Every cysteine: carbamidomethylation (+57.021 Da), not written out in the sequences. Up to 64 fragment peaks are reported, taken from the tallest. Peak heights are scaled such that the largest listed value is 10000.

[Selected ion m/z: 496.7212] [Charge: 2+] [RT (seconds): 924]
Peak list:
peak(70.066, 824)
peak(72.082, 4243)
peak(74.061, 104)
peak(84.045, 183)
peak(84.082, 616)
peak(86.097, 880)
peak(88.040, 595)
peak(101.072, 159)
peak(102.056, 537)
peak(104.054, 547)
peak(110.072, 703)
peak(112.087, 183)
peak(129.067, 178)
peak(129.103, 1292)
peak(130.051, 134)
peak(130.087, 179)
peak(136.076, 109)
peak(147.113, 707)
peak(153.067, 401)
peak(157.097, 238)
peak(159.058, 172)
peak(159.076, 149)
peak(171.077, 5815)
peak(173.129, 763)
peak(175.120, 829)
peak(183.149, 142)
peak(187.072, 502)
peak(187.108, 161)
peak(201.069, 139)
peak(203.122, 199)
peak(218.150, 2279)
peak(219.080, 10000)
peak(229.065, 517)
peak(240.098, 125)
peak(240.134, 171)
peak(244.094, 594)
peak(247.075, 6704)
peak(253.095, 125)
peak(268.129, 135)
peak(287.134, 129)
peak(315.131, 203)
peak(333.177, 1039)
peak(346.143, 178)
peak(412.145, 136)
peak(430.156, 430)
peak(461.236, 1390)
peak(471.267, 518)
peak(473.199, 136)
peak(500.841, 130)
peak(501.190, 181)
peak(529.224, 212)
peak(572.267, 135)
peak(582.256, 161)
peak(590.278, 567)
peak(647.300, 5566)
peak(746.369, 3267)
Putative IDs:
  DMVGEGADAK (prob. 0.99)
Modifications: none
Mass error: -0.2 ppm
Matched intensity: 75%
Bond coverage: 7 of 9
From protein: 2-isopropylmalate synthase (leuA, A1B9A2)
Residues: 504-513
Organism: Paracoccus denitrificans
Stretches of unproven order: D1-M2, G6-A7
Assigned peaks: y1 +K at 147.113, y2 +A at 218.150, y3 +D at 333.177, y5 +GA at 461.236, y6 +E at 590.278, y7 +G at 647.300, y8 +V at 746.369, b2 +DM at 247.075, b3 +V at 346.143, y1-H2O at 129.103, y1-NH3 at 130.087, y6-H2O at 572.267, b2-H2O at 229.065, a1 at 88.040, a2 at 219.080, internal GA-CO at 101.072, internal GA at 129.067, internal VG at 157.097, internal GE-CO at 159.076, internal GE at 187.072, internal GEG at 244.094, internal GEGA at 315.131, V immonium at 72.082, E-H2O immonium at 84.045, K-NH3 immonium at 84.082, E immonium at 102.056, M immonium at 104.054

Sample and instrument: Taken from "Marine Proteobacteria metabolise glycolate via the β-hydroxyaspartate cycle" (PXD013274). Species sampled: Paracoccus denitrificans PD1222. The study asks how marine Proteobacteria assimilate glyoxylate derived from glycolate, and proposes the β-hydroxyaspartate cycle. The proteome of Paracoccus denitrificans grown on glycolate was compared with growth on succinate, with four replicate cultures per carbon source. Conditions of this sample: strain: PD1222; material: cells; time: mid-exponential phase; extract: SDS lysate, tryptic peptides (SP3). Enzyme: trypsin. Instrument: Q Exactive.